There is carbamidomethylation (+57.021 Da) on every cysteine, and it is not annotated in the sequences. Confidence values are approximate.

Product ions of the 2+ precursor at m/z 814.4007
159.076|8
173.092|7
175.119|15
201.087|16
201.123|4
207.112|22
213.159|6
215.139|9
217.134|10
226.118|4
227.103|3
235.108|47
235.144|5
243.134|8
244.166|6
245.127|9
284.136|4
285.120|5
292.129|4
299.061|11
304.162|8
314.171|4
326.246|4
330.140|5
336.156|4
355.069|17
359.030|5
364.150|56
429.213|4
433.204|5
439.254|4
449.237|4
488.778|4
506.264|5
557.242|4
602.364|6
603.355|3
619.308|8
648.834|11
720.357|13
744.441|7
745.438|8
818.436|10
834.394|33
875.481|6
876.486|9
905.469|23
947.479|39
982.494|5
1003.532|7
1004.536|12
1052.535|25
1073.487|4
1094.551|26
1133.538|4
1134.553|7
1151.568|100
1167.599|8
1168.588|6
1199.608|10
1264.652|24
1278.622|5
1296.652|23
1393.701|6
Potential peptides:
1. YAEIGFLNTSVEER (99%)
Monoisotopic mass: 1626.7890 Da | Share of listed intensity explained: 58% | Cleavages seen: 11 of 13 | Order taken from the database: Y1-A2, S10-V11
Fragment ions: 173.09 is AE-CO internal; 175.12 is y1; 201.09 is AE internal; 207.11 is a2; 215.14 is EI-CO internal; 235.11 is b2; 243.13 is EI internal; 304.16 is y2; 314.17 is AEI internal; 336.16 is a3; 364.15 is b3; 433.20 is y3; 619.31 is y5; 720.36 is y6; 834.39 is y7; 947.48 is y8; 1094.55 is y9; 1134.55 is y10-NH3; 1151.57 is y10; 1264.65 is y11; 1393.70 is y12

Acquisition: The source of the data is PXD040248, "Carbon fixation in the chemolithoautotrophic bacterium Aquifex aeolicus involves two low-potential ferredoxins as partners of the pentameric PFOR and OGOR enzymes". The biological material was derived from Aquifex aeolicus. Sample conditions: strain: VF5; material: cells; medium: SME mineral medium with thiosulfate under H2/CO2; time: late exponential phase; extract: total protein extract (5% SDS), S-Trap digestion. The protease used was trypsin. Mass spectrometer: Q Exactive. Fragmentation method: HCD.